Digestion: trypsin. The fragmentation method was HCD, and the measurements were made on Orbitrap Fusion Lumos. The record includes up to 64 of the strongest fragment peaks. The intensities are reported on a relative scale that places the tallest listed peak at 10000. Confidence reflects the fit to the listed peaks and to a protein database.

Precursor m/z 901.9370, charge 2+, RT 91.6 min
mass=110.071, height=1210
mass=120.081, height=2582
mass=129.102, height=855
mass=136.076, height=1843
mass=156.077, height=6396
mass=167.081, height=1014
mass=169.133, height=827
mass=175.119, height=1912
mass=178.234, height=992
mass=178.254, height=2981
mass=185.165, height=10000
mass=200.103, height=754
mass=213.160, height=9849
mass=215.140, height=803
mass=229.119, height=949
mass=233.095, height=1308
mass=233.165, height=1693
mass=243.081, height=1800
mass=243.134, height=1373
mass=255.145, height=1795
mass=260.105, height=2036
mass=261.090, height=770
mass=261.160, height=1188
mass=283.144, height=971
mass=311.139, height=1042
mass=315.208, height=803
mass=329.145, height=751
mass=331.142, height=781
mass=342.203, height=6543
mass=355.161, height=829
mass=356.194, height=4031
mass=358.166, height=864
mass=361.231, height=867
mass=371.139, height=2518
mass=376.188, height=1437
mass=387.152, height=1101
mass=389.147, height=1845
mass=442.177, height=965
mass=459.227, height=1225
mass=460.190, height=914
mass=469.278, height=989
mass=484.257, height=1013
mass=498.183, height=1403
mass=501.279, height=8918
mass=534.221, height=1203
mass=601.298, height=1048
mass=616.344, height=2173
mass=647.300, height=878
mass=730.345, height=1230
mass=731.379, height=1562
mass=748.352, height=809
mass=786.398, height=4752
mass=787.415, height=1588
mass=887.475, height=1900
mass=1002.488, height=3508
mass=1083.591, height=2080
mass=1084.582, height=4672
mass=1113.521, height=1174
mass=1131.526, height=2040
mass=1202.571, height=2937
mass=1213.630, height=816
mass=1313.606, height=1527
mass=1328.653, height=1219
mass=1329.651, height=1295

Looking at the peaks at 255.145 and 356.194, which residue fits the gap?
Observed difference: 101.049. Matching residue: threonine (T). Residue mass: 101.048.

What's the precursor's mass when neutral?
1801.859 Da [(m/z − 1.00728) × 2].

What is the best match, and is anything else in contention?
VIEMQAEDGVDFITVH
Posterior probability: 0.99
Runners-up: none

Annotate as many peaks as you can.
110.07 immonium H, 120.08 immonium F, 156.08 y(1), 185.17 a(2), 200.10 int. QA, 213.16 b(2), 215.14 int. IT, 233.10 int. EM-CO, 233.17 int. FI-CO, 243.08 int. EM-H2O, 243.13 int. IE, 255.15 y(2), 260.11 int. MQ, 261.09 int. EM, 261.16 int. FI, 329.15 int. QAE, 331.14 int. MQA, 342.20 b(3), 356.19 y(3), 371.14 int. EMQ-H2O, 376.19 int. DFI, 387.15 int. DGVD, 389.15 int. EMQ, 460.19 int. EMQA, 469.28 y(4), 601.30 b(5), 616.34 y(5), 731.38 y(6), 1002.49 y(9), 1113.52 y(10)-H2O, 1131.53 y(10), 1202.57 y(11), 1313.61 y(12)-NH3